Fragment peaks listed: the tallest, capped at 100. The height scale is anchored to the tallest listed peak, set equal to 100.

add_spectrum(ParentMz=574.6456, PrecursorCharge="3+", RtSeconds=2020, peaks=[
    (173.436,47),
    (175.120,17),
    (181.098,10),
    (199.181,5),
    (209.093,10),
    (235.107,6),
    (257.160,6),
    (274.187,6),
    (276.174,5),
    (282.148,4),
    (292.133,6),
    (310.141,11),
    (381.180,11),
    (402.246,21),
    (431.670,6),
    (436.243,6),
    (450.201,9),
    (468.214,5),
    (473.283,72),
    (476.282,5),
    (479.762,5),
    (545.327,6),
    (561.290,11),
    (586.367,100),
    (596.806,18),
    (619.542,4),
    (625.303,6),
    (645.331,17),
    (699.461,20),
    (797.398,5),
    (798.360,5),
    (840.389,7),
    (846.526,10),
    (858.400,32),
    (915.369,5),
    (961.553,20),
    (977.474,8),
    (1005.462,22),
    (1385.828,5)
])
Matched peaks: y1+ = 175.120, b2-H2O+ = 209.093, internal SF = 235.107, y2-NH3+ = 257.160, y2+ = 274.187, b3-H2O+ = 310.141, b4-H2O+ = 381.180, y3+ = 402.246, b5-H2O+ = 468.214, y4+ = 473.283, y9++ = 545.327, y5+ = 586.367, y6+ = 699.461, y7+ = 846.526, b8-H2O+ = 858.400, y8+ = 961.553, b9-H2O+ = 1005.462
Ranking:
#1 EPTASFKDFILAQVR: confident
Modified residues: none; Molecular formula: C79H124N20O23; Monoisotopic mass: 1720.9148 Da; Error: +0.1 ppm; Cleavages seen: 9 of 14; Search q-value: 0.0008; From protein: Pyruvate:ferredoxin oxidoreductase (pfo, Q183B6); Taxon: Clostridioides difficile; Order not shown by the fragments: E1-F6

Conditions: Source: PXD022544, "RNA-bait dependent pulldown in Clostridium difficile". organism=Clostridioides difficile 630. Bait RNAs coupled to adaptor-biotin streptavidin Dynabeads M-270; lysate applied, washed, eluted with LDS sample buffer; LC-MS/MS on Orbitrap Fusion. The peptides come from proteins digested with trypsin. Instrument and fragmentation method: Orbitrap Fusion, HCD.